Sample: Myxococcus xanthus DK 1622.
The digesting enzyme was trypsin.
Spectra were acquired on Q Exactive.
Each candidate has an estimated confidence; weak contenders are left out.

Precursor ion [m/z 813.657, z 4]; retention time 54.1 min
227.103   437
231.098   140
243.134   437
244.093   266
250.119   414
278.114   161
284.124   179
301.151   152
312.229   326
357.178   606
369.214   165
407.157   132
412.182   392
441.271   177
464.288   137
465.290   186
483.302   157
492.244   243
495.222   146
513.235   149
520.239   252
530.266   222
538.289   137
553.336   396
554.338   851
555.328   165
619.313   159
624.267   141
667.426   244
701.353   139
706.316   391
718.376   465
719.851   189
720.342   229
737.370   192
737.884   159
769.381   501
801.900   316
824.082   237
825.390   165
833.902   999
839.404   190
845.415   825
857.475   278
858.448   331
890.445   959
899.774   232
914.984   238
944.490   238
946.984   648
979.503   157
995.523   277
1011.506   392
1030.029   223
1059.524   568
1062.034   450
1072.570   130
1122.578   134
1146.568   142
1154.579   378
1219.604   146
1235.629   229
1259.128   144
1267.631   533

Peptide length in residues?
Peptide length = 28 residues.

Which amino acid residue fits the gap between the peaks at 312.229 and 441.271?
Difference 129.042, in line with glutamate (E) (residue mass 129.043).

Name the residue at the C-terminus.
That is arginine (R).

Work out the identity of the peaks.
ion	m/z
internal PE	227.103
internal TE	231.098
internal LE	243.134
internal EN	244.093
internal NY-CO	250.119
internal NY	278.114
internal PEG	284.124
b3	312.229
internal LEN	357.178
internal ENY	407.157
internal PEGQ	412.182
b4	441.271
internal PEGQT	513.235
internal LENY	520.239
y9^2	530.266
b5-NH3	538.289
b6-NH3	701.353
y6	706.316
b6	718.376
y12^2	719.851
y13^2	769.381
y14-CH4SO^2	801.900
y14-NH3^2	825.390
y14^2	833.902
y22^3	845.415
y15-CH4SO^2	858.448
y15^2	890.445
y23^3	899.774
y16-CH4SO^2	914.984
y16^2	946.984
y17-CH4SO^2	979.503
y9-CH4SO	995.523
y17^2	1011.506
y18-CH4SO^2	1030.029
y9	1059.524
y18^2	1062.034
y20-CH4SO^2	1122.578
y20^2	1154.579
y22^2	1267.631

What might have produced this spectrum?
VVLENYPEGQTELLEVQNHPQKPEM(+15.99)GTR - 99%

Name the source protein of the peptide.
Glutamine--tRNA ligase (glnS, Q1D9U0), residues 354 to 381.

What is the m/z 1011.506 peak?
m/z 1011.506 = y17^2; the last 17 residues (ELLEVQNHPQKPEMGTR), charge 2+.

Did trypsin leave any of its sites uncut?
Count: 0.